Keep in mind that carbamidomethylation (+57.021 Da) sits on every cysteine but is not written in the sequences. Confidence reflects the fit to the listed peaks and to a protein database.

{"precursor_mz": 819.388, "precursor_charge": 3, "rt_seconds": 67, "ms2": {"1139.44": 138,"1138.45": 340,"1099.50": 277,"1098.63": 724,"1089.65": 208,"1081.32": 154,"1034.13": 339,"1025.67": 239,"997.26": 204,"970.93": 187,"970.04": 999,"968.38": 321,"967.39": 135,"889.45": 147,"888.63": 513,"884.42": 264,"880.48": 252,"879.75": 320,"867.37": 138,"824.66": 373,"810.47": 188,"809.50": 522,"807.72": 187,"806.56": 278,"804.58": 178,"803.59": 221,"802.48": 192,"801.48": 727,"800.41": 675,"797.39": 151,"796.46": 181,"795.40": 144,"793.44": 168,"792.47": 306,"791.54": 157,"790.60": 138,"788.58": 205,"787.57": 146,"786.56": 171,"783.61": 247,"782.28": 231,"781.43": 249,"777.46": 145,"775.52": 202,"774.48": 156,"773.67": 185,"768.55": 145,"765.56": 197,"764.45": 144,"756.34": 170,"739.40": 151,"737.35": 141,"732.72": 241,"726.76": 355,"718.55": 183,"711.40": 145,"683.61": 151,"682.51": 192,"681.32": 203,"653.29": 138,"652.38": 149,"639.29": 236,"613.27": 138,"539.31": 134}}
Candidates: {"IFEQYQPDAVMHLAAESHVDR": "very high"}
Mods: none | Formula: C108H162N30O34S | Intensity explained: 29% | Neutral mass: 2455.142 Da | Residues whose order the peaks leave open: I1-F2, P7-D8, A9-L13, A14-E16, S17-R21
Fragment matches:
y5	613.27
b5	681.32
y13 2+	718.55
y7-H2O	795.40
b6	809.50
b6 13C	810.47
y15 2+	824.66
y8	884.42
y16 2+	888.63
y17 2+	970.04
y18 2+	1034.13
y19 2+	1098.63

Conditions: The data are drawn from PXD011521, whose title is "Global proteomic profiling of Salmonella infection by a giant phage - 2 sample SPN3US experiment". Cleavage enzyme: trypsin. Acquisition instrument: LTQ Orbitrap Velos. Low-resolution MS/MS; allow 0.5 m/z on fragment masses.